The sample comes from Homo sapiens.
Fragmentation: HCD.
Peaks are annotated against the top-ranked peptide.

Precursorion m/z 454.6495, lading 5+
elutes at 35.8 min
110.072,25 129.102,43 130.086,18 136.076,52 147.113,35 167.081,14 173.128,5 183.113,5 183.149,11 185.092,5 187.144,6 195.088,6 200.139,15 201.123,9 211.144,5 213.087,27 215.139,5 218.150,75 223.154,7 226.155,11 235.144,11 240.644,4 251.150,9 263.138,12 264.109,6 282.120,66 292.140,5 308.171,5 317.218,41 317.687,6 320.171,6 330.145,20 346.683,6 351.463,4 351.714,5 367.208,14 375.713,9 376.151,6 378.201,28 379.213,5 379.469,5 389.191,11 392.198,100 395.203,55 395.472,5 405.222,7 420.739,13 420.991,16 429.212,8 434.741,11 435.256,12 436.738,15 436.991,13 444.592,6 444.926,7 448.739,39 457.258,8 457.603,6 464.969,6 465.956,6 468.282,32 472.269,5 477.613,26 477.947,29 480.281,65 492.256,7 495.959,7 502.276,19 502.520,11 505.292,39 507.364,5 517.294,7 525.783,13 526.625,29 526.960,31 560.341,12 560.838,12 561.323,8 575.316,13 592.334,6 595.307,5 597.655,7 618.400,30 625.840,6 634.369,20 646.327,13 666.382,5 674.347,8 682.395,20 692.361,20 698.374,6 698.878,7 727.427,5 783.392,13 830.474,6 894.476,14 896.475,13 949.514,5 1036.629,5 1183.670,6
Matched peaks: 147.11: y1 +K; 218.15: y2 +A; 317.22: y3 +V; 480.28: y4 +Y; 240.64: y4 2+; 595.31: y5 +D; 692.36: y6 +P; 346.68: y6 2+; 282.12: b3 +SGH; 395.20: b4 +I; 492.26: b5 +P; 646.33: b7 +PG; 783.39: b8 +H; 392.20: b8 2+; 896.48: b9 +I; 448.74: b9 2+; 666.38: b13 2+; 444.59: b13 3+; 477.61: b14 3+ +V; 526.63: b15 3+ +M[Oxidation]; 129.10: y1-H2O; 130.09: y1-NH3; 200.14: y2-H2O; 201.12: y2-NH3; 674.35: y6-H2O; 264.11: b3-H2O; 367.21: a4; 183.15: IP-CO internal; 185.09: PD-CO internal; 195.09: GH internal; 211.14: IP internal; 213.09: PD internal; 223.15: HI-CO internal; 226.16: PK internal; 235.14: YV-CO internal; 251.15: HI internal; 263.14: YV internal; 292.14: PGH internal; 308.17: GHI internal; 376.15: PDY internal; 389.19: PPGH internal; 405.22: GHIP internal; 502.28: PPGHI internal; 682.40: PKPIVM[Oxidation] internal; 110.07: imm H; 136.08: imm Y; 444.93: b13 3+ iso1; 477.95: b14 3+ iso1; 526.96: b15 3+ iso1
Match: SGHIPPGHIPKPIVM[Oxidation]PDYVAK (99%)
PTMs: oxidation on M15
Precursor mass error: +1.0 ppm
Organism: Homo sapiens
Neutral mass: 2268.211 Da
Order not shown by the fragments: S1-H3, P6-G7, P10-I13